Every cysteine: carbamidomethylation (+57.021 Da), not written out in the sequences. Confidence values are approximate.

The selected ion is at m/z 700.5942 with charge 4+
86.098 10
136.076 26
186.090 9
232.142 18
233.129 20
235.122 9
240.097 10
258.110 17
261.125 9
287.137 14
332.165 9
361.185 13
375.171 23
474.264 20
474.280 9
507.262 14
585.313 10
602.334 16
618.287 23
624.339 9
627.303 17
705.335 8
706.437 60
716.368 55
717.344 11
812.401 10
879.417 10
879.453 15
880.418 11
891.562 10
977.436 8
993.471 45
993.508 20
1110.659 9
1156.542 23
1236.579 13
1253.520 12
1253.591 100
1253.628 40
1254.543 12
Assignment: TSSISGPLSPAYTGQVPYNYNQLEGR 0.90
Formula: C123H187N33O42 | Calculated mass: 2798.3511 Da | Error: -1.2 ppm | Explained intensity: 66% | Bonds covered: 9 of 25 | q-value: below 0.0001 | Protein: Isoform 2 of Spectrin beta chain, non-erythrocytic 1 (SPTBN1, Q01082-3) | Protein positions: 6-31 | Taxon: Homo sapiens
What each peak is:
y2	232.142
y3	361.185
y4	474.264
y5	602.334
y6	716.368
y7	879.417
y8	993.471
y9	1156.542
y10	1253.591
y10^2	627.303
y10-NH3	1236.579
y10-H2O^2	618.287
y23-H2O^2	1253.628
b3-H2O	258.110
b9-H2O	812.401
internal-PY-CO	233.129
internal-PY	261.125
internal-TGQ	287.137
imm. L/I	86.098
imm. Y	136.076
y7 M+1	880.418

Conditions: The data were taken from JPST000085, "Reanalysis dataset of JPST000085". Taxon: Homo sapiens. Sample details: strain: 585A1 induced pluripotent stem cell line; material: cells. Protein digestion was performed with trypsin. The mass spectrometer used for acquisition was TripleTOF 5600.